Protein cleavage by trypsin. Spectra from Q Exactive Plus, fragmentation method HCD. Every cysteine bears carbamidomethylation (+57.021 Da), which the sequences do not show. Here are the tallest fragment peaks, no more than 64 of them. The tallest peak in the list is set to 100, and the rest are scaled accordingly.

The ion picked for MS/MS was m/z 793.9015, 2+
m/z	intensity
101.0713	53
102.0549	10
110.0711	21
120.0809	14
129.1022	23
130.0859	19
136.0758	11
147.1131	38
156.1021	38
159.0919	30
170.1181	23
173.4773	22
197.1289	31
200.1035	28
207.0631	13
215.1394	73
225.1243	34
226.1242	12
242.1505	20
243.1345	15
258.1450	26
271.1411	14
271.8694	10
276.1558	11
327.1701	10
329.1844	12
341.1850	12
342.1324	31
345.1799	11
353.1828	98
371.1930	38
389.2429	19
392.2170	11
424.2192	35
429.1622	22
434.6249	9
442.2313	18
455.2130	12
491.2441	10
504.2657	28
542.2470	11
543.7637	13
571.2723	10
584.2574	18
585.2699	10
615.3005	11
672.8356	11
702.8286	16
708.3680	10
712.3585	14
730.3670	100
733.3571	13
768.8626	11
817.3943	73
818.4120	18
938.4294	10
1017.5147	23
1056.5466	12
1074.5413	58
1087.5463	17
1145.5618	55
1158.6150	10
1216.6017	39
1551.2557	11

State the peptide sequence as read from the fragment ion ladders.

With m/z 793.9015 and charge 2+, the precursor has a neutral mass of 1585.788 Da.

y fragments, read from the C-terminus, starting with one water and one proton (19.018):
y1 147.1131: +128.0953 = K
y2 276.1558: +129.0427 = E
y3 389.2429: +113.0871 = L/I
y4 504.2657: +115.0228 = D
y6 730.3670: +226.1013 = a gap that may be E + P (this step gives no order)
y7 817.3943: +87.0273 = S
y ion 1017.5147: +200.1204 = a gap that may be L/I + S, or T + V (this step gives no order)
y ion 1074.5413: +57.0266 = G
y ion 1145.5618: +71.0205 = A
y ion 1216.6017: +71.0399 = A
Step from the final y ion to the whole peptide (MH+): 370.19 = a gap that this step does not resolve

b-ion series, N-terminus onward, starting at 1.007 (a proton):
b2 243.1345: +242.1272 = a gap that may be E + L/I, or K + N (this step gives no order)
b3 371.1930: +128.0585 = Q
b4 442.2313: +71.0383 = A

Combined: <242.1272>QAAG<200.1204>S<226.1013>DLEK. These steps give only the mass of each gap. L stands for leucine or isoleucine, which have the same mass.

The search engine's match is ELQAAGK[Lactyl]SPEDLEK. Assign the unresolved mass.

242.1272: EL, 242.127 by calculation
200.1204: K[Lactyl], 200.116 by calculation
226.1013: PE, 226.095 by calculation
The peptide's calculated mass is 1585.784 Da.

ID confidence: strong, 90%
Fragment matches: y(6) 730.3670, b(3)-H2O 353.1828, a(2) 215.1394, y(7) 817.3943, y(9) 1074.5413, y(10) 1145.5618, immonium Q 101.0713, y(11) 1216.6017, y(1) 147.1131, b(3) 371.1930, b(4)-H2O 424.2192, b(2)-H2O 225.1243, int(PED) 342.1324, int(QA) 200.1035, y(4) 504.2657, y(2)-H2O 258.1450, y(1)-H2O 129.1022, y(8) 1017.5147, int(SPED) 429.1622, int(LQ) 242.1505, y(3) 389.2429, y(1)-NH3 130.0859, b(4) 442.2313, int(PEDLE) 584.2574, b(2) 243.1345, int(QAA) 271.1411, y(6)-H2O 712.3585, int(PEDL) 455.2130, int(AGK[Lactyl]) 329.1844, y(12)²⁺ 672.8356, y(5)-H2O 615.3005, y(2) 276.1558, int(GK[Lactyl]S) 345.1799, a(1) 102.0549